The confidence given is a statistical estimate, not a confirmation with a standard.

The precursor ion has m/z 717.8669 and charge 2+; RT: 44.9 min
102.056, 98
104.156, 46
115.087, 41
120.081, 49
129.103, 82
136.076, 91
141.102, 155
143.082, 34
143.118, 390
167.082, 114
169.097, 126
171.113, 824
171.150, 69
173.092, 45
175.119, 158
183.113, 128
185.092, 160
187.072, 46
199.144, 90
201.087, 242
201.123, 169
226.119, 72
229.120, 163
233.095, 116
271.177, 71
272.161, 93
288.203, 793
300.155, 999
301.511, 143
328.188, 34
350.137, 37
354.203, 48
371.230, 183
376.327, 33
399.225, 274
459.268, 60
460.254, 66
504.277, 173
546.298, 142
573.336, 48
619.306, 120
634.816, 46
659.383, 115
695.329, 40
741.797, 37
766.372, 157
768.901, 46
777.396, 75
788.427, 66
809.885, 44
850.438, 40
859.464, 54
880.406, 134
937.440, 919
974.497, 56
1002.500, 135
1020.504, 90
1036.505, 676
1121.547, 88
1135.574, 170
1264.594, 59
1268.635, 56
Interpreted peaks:
  175.119 y1 +R
  288.203 y2 +L
  504.277 y4 +TD
  619.306 y5 +D
  766.372 y6 +F
  937.440 y8 +GN
  1036.505 y9 +V
  1135.574 y10 +V
  171.113 b2 +VA
  300.155 b3 +E
  399.225 b4 +V
  271.177 y2-NH3
  143.118 a2
  272.161 a3
  371.230 a4
  171.150 int VV-CO
  173.092 int AE-CO
  199.144 int VV
  201.087 int AE
  201.123 int EV-CO
  229.120 int EV
  328.188 int EVV
  102.056 E immonium
  120.081 F immonium
Possible identities:
1. VAEVVGNFDTDLR (99%)
PTMs: none
Mass error: +2.9 ppm
Explained intensity: 70%
Backbone bonds with an ion: 9 of 12
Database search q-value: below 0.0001

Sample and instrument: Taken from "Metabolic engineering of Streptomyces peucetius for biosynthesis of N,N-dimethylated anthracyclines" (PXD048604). Taxon: Streptomyces peucetius subsp. caesius. Digestion was done with trypsin. Precursors were fragmented using HCD; instrument: Q Exactive HF.